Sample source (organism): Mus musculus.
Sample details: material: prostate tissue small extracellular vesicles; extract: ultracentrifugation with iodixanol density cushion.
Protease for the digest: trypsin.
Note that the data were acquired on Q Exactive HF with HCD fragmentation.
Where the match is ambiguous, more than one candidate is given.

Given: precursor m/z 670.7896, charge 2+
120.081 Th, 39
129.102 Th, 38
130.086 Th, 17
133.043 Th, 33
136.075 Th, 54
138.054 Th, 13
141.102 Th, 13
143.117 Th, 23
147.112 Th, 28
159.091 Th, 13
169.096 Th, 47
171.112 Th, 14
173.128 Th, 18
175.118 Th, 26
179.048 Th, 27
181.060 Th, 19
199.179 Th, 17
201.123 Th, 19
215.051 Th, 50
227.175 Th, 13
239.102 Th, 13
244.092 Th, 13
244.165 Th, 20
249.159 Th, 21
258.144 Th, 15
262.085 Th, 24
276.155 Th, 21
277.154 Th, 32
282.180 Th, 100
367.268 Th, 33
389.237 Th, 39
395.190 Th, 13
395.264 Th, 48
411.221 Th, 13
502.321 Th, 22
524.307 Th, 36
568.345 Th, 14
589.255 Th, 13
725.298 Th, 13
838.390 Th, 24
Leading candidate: NEC[+57.0215]VLC[+57.0215]FENR, tentative, 60%
Neutral mass: 1339.565 Da
What each peak is: 120.081 (Imm-F) | 133.043 (Imm-C(cam)) | 175.118 (y1+) | 244.092 (b2+) | 725.298 (y5+) | 838.390 (y6+)